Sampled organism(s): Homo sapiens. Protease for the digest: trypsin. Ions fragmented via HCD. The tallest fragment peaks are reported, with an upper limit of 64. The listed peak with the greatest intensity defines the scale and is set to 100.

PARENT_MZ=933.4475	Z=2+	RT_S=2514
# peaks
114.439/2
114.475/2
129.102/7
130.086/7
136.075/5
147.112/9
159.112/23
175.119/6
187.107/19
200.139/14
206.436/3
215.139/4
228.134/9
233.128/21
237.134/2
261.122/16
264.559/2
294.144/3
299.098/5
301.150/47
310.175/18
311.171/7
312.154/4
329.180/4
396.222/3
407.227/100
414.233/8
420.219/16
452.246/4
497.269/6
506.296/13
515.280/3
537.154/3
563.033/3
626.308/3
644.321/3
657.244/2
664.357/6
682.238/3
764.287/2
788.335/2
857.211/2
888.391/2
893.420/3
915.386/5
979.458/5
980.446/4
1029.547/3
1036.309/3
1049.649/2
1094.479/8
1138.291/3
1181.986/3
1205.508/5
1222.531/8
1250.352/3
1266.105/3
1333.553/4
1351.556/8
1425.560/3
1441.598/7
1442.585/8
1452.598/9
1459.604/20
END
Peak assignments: 147.112 y1 +K; 310.175 y2 +Y; 407.227 y3 +P; 506.296 y4 +V; 664.357 y6 +SA; 187.107 b2 +SV; 301.150 b3 +N; 414.233 b4 +L; 515.280 b5 +T; 644.321 b6 +E; 129.102 y1-H2O; 130.086 y1-NH3; 396.222 b4-H2O; 497.269 b5-H2O; 626.308 b6-H2O; 159.112 a2; 200.139 int. NL-CO; 215.139 int. LT; 228.134 int. NL; 233.128 int. PY-CO; 261.122 int. PY; 311.171 int. NLT-H2O; 329.180 int. NLT; 136.075 immonium Y
Peptide: SVNLTEQNSNN(+0.98)SAVPYK [55%]; SVNLTEQNSN(+0.98)NSAVPYK [30%]; SVNLTEQN(+0.98)SNNSAVPYK [10%]; SVNLTEQ(+0.98)NSNNSAVPYK [5%]
The doubt is over which residue is modified.
Protein: Supervillin (SVIL, O95425); Residues: 1425-1441